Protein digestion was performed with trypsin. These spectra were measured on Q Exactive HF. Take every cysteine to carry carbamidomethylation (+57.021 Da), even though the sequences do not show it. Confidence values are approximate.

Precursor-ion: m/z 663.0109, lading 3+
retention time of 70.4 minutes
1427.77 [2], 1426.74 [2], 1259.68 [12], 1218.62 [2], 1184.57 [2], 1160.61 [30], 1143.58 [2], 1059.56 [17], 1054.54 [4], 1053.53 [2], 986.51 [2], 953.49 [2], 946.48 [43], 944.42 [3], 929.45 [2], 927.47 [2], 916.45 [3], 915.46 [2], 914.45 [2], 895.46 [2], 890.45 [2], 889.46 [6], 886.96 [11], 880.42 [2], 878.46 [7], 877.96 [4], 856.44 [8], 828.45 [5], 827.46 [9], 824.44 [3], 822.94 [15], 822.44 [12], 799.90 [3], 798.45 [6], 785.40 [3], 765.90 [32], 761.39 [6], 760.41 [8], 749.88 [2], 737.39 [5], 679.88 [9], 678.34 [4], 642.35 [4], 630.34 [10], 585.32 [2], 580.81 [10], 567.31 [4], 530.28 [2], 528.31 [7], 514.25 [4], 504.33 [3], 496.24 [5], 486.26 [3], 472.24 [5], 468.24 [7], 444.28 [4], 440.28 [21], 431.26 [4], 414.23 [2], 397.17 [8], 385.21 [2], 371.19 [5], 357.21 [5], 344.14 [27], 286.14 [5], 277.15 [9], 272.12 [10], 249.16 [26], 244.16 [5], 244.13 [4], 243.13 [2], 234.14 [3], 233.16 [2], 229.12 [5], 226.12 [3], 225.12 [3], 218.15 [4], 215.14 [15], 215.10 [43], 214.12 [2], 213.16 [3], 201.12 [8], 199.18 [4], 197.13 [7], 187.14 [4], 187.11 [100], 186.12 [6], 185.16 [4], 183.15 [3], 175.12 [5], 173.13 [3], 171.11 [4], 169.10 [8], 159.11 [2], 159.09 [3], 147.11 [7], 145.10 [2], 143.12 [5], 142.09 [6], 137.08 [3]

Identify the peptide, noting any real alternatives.
DVEIGDVVTIGECRPLSK
Confidence in the match: 0.99

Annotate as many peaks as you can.
int IG-CO at 143.12, y1 at 147.11, int IG at 171.11, int VT-CO at 173.13, a2 at 187.11, int TI-CO at 187.14, int TI-H2O at 197.13, int VT at 201.12, b2 at 215.10, int TI at 215.14, int EI-H2O at 225.12, int VE at 229.12, y2 at 234.14, int EI at 243.13, int GDV at 272.12, int IGD at 286.14, b3 at 344.14, int GDVV at 371.19, int IGDV at 385.21, y4 at 444.28, a5 at 486.26, b5-H2O at 496.24, b5 at 514.25, y9(2+) at 530.28, y10(2+) at 580.81, y11(2+) at 630.34, y12(2+) at 679.88, y13(2+) at 737.39, y6 at 760.41, y14(2+) at 765.90, y15(2+) at 822.44, y15(2+) isotope at 822.94, y16-H2O(2+) at 877.96, y16-H2O(2+) isotope at 878.46, y16(2+) at 886.96, y7 at 889.46, y8-NH3 at 929.45, y8 at 946.48, y9 at 1059.56, y10-NH3 at 1143.58, y10 at 1160.61, y11 at 1259.68

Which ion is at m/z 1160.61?
m/z 1160.61, ion y10, the last 10 residues (TIGECRPLSK), charge 1+.

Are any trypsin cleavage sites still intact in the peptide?
No missed cleavages.